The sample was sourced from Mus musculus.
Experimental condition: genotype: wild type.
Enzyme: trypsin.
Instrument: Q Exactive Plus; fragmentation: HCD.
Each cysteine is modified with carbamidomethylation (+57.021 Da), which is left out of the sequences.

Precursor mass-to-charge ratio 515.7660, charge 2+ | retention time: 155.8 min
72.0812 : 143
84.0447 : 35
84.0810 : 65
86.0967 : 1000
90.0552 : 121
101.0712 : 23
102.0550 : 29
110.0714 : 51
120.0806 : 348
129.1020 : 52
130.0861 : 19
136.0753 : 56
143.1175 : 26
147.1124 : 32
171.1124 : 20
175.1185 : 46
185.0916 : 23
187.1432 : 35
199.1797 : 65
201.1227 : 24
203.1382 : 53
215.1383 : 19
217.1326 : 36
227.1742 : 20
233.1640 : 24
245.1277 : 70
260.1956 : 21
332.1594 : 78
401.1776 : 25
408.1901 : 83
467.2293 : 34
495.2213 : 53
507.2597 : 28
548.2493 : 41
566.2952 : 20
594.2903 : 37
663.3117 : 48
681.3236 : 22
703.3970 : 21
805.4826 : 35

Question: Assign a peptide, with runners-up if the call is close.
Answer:
* SPFYVSFLA - 99%

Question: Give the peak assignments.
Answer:
immonium V: 72.08
immonium L/I: 86.10
y1: 90.06
immonium F: 120.08
immonium Y: 136.08
b2: 185.09
y2: 203.14
internal PF-CO: 217.13
internal PF: 245.13
b3: 332.16
internal PFY: 408.19
a4: 467.23
b4: 495.22
internal PFYV: 507.26
a5: 566.30
b5: 594.29
b6-H2O: 663.31
b6: 681.32

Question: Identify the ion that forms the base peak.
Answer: The identity of the m/z 86.0967 peak is immonium L/I: the immonium ion of leucine or isoleucine.

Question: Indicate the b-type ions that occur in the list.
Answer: b2, b3, b4, b5 and b6.

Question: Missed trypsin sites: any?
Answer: None were missed.

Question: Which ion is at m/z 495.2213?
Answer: The identity of the m/z 495.2213 peak is b4: the first 4 residues (SPFY), charge 1+.